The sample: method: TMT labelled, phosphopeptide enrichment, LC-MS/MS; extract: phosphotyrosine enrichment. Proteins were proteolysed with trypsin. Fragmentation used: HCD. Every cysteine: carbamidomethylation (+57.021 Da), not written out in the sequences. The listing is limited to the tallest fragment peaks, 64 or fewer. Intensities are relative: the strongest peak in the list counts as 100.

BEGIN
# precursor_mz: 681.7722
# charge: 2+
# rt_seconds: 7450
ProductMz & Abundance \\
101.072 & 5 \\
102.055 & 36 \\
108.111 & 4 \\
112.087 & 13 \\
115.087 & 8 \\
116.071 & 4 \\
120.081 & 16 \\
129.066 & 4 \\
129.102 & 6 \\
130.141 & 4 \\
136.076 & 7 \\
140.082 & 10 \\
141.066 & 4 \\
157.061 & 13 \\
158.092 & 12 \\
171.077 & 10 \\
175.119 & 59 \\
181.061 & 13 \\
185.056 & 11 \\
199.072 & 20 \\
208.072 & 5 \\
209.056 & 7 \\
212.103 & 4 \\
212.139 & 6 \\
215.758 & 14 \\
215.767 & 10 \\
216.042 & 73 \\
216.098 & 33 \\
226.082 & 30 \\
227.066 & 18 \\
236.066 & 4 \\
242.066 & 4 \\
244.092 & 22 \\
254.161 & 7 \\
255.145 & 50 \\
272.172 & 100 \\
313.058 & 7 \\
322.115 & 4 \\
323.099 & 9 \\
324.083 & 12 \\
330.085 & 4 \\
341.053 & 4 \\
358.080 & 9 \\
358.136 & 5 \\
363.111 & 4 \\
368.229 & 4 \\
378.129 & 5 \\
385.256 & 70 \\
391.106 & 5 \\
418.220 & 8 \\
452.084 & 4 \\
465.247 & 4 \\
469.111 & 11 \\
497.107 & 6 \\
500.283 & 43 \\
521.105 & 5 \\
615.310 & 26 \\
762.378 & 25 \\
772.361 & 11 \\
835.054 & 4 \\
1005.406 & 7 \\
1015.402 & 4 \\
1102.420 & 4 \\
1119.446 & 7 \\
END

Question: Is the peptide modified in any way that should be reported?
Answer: Yes, phosphorylation on Y4.

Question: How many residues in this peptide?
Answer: Peptide length = 10 residues.

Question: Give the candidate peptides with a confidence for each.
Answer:
1. NENY(+79.97)FDDIPR [0.99]

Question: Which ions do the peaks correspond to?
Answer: 175.12 is y1, 272.17 is y2, 385.26 is y3, 500.28 is y4, 615.31 is y5, 762.38 is y6, 1005.41 is y7, 1119.45 is y8, 244.09 is b2, 358.14 is b3, 158.09 is y1-NH3, 254.16 is y2-H2O, 255.15 is y2-NH3, 368.23 is y3-NH3, 1102.42 is y8-NH3, 226.08 is b2-H2O, 227.07 is b2-NH3, 216.10 is a2, 330.09 is int. NY(+79.97)-CO, 358.08 is int. NY(+79.97), 363.11 is int. Y(+79.97)F-CO, 378.13 is int. FDD, 391.11 is int. Y(+79.97)F, 102.06 is immonium E, 112.09 is immonium R-NH3, 120.08 is immonium F, 136.08 is immonium Y, 216.04 is immonium Y(ph)

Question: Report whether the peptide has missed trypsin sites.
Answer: There are none.

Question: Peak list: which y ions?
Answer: y1, y2, y3, y4, y5, y6, y7 and y8.